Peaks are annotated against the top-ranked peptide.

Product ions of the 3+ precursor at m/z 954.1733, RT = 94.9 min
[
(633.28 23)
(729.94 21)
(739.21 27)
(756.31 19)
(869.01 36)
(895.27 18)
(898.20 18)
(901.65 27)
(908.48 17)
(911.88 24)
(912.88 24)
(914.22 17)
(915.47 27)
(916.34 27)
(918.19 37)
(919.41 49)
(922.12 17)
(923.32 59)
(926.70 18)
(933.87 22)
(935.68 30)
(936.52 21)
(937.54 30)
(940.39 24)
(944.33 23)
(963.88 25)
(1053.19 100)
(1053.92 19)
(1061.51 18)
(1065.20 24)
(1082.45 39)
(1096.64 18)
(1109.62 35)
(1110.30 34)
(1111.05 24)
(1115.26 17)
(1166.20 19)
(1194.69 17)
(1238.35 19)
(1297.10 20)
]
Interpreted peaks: 633.28 [y_5], 918.19 [y_8], 1053.19 [y_19^2+], 1109.62 [y_20^2+], 1166.20 [y_21^2+], 1194.69 [y_22^2+], 1238.35 [y_23^2+], 756.31 [b_8], 915.47 [b_18^2+], 1065.20 [b_21^2+]
Peptide: [Carbamidomethyl]-GASLSGLLPAQTSLEYALLDAVTQQEK
ID confidence: very weak
Precursor neutral mass: 2859.498 Da

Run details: Proteolysis was carried out with trypsin. Fragmentation technique: CID. Fragments were measured at unit resolution, so match them within 0.5 m/z.